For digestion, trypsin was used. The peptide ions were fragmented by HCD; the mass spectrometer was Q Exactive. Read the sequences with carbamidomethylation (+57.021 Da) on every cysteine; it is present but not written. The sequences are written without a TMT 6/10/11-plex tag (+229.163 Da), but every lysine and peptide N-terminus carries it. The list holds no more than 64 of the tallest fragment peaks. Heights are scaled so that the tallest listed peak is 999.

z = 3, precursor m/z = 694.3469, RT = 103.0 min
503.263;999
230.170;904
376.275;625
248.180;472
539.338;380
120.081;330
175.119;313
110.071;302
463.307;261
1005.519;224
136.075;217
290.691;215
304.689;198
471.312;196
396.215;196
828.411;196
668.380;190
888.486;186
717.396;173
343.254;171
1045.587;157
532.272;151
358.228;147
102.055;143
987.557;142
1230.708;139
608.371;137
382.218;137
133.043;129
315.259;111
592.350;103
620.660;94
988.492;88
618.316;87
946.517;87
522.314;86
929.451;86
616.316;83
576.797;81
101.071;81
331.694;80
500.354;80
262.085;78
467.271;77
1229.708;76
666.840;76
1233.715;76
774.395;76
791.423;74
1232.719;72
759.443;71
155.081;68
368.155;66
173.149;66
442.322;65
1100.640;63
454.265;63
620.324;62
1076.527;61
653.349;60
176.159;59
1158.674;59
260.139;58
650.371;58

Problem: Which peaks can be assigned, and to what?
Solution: 376.275 is y1 | 539.338 is y2 | 668.380 is y3 | 828.411 is y4 | 929.451 is y5 | 1076.527 is y6 | 331.694 is b3(2+) | 791.423 is b4 | 396.215 is b4(2+) | 1005.519 is b6 | 503.263 is b6(2+) | 576.797 is b7(2+) | 522.314 is y2-NH3 | 650.371 is y3-H2O | 774.395 is b4-NH3 | 988.492 is b6-NH3 | 618.316 is b8-H2O(2+) | 102.055 is imm. E | 120.081 is imm. F | 133.043 is imm. C(cam) | 136.075 is imm. Y | 230.170 is tag ion

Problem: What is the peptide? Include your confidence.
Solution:
  RFEEVDFTCEYK	fairly confident